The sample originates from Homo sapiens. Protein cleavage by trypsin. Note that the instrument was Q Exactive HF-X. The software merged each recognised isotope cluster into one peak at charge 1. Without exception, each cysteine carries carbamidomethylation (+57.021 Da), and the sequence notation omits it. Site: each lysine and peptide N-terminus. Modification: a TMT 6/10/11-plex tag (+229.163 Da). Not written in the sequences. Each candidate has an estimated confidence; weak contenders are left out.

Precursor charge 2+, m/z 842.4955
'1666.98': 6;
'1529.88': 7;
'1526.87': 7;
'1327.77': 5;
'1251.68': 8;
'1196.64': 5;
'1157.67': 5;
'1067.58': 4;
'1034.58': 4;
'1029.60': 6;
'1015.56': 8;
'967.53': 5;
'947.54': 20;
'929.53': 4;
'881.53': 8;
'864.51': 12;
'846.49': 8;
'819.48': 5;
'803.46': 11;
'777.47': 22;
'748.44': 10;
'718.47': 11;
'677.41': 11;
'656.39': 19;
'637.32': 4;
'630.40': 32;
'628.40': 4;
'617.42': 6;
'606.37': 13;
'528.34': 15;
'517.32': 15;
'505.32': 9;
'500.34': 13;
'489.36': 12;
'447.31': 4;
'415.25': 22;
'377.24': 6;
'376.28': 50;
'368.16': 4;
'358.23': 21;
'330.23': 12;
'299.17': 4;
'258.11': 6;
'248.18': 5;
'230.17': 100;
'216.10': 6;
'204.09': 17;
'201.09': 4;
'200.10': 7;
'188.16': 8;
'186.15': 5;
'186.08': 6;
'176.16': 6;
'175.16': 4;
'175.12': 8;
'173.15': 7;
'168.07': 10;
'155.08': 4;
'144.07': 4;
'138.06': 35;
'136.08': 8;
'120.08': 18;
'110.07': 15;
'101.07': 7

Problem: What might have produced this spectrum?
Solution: QGIQFYTQLK 99%

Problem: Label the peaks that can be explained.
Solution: 101.07 is Imm-Q; 120.08 is Imm-F; 136.08 is Imm-Y; 230.17 is whole tag; 299.17 is GIQ internal; 330.23 is a1; 358.23 is b1; 376.28 is y1; 415.25 is b2; 489.36 is y2; 500.34 is a3; 528.34 is b3; 617.42 is y3; 628.40 is a4; 656.39 is b4; 718.47 is y4; 803.46 is b5; 864.51 is y5-NH3; 881.53 is y5; 1067.58 is b7

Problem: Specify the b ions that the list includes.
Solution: b1, b2, b3, b4, b5 and b7.

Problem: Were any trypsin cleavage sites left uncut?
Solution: None were missed.

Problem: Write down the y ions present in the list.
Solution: y1, y2, y3, y4 and y5.